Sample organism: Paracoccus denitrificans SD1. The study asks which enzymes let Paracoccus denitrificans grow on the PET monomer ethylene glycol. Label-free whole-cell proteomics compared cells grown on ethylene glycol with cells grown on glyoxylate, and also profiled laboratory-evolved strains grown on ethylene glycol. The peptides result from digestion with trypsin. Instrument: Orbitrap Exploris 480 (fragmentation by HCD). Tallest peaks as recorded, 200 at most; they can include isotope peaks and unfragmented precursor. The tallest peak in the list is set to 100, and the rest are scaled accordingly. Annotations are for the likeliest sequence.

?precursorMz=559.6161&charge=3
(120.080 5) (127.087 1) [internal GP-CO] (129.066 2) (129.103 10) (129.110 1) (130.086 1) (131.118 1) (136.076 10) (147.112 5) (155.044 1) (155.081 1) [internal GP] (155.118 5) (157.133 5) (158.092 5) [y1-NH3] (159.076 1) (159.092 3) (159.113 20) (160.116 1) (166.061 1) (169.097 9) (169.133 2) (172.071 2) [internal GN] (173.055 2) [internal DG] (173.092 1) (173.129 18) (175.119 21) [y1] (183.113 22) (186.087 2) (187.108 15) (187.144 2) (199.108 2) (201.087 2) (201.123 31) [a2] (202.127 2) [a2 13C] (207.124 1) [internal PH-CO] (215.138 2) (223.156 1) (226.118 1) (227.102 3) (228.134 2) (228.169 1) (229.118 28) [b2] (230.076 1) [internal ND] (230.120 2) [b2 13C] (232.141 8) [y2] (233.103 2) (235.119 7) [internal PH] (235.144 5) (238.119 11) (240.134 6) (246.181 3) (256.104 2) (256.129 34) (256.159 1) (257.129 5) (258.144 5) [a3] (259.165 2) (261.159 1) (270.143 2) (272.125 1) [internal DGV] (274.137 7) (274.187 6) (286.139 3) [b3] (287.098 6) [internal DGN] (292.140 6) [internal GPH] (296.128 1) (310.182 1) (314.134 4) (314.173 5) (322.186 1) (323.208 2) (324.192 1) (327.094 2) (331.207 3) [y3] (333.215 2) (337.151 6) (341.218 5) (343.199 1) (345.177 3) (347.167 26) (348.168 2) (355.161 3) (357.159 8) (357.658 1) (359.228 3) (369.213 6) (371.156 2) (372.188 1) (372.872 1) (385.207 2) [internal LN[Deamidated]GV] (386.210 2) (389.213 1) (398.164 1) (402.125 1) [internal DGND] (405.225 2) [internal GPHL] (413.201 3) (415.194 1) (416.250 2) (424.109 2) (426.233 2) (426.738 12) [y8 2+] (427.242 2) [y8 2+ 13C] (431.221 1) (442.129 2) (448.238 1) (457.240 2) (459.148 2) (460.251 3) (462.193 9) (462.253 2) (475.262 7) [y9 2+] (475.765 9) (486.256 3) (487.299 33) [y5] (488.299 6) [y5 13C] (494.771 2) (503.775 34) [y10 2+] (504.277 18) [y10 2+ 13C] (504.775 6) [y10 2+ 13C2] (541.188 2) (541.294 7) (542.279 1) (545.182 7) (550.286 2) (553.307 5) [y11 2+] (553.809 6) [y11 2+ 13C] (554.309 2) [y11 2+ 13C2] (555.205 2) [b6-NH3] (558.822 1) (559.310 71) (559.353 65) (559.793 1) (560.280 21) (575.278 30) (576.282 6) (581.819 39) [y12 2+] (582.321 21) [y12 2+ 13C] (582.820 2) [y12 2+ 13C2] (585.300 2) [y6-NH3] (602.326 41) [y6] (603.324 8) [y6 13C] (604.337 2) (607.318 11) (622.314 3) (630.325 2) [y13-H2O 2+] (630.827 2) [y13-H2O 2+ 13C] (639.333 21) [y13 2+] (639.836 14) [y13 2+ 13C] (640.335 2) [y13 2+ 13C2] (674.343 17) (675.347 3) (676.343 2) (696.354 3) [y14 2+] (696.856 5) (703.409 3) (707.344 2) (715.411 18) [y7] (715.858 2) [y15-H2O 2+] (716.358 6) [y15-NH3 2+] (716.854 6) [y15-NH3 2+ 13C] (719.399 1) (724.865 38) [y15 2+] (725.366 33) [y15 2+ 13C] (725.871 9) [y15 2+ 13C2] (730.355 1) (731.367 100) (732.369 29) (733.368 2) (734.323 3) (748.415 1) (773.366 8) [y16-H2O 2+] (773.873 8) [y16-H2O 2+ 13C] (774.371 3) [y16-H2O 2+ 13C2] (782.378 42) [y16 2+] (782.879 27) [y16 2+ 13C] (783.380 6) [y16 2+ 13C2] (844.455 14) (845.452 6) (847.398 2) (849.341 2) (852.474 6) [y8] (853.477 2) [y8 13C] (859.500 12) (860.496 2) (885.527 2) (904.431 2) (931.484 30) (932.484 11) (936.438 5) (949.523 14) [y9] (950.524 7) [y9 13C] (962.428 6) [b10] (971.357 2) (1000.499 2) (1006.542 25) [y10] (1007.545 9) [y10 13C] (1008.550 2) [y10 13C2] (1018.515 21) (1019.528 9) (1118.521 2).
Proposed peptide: LDGNDGVGPHLN[Deamidated]GVVGR (0.99)
PTMs: deamidation on N12 | Elemental formula: C70H113N23O25 | Monoisotopic mass: 1675.8278 Da | Mass error: -0.8 ppm | Cleavages seen: 15 of 16 | Measured neutral mass: 1675.826 Da | Order taken from the database: G13-V14